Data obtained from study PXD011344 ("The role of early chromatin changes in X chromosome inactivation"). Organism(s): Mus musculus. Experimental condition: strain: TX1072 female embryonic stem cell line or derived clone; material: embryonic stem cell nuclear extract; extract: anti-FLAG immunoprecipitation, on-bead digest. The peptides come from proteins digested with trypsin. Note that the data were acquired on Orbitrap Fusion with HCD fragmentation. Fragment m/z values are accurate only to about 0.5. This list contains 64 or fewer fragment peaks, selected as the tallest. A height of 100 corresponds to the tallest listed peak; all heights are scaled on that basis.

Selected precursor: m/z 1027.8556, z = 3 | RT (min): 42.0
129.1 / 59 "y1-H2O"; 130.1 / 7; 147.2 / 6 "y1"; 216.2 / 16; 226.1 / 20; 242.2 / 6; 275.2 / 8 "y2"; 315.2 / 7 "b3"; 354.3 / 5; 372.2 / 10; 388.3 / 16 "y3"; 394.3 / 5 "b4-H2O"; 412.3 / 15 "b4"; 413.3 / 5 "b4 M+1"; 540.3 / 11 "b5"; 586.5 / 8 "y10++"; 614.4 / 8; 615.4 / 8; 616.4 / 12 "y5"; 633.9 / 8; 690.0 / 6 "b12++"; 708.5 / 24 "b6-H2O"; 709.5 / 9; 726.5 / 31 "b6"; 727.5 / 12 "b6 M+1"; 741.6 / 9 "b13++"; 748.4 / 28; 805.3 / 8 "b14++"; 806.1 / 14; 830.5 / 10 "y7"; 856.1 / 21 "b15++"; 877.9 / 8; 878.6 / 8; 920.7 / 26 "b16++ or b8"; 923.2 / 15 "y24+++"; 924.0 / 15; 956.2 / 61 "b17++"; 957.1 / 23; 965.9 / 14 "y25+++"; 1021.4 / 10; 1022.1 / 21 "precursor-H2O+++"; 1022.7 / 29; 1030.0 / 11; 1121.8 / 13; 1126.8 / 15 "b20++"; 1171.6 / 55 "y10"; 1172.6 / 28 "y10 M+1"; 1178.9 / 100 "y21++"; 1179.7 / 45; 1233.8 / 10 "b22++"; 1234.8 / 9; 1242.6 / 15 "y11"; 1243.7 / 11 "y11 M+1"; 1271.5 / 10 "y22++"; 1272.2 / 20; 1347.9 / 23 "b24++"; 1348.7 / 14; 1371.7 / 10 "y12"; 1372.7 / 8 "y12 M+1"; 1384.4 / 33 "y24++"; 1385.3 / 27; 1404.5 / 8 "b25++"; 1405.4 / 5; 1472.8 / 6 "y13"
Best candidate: VSKPKWPPEDDVCKTEAPEDVDLDLKK
Chance of being right: 99%
Next best: none close
Formula: C136H217N33O46S
Precursor error: +2.4 ppm
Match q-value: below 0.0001
Protein: LIM domain and actin-binding protein 1 (Lima1, Q9ERG0)
Organism: Mus musculus
Neutral mass: 3080.545 Da
Order taken from the database: V1-S2, P7-V12, P18-D20, V21-D22, L23-D24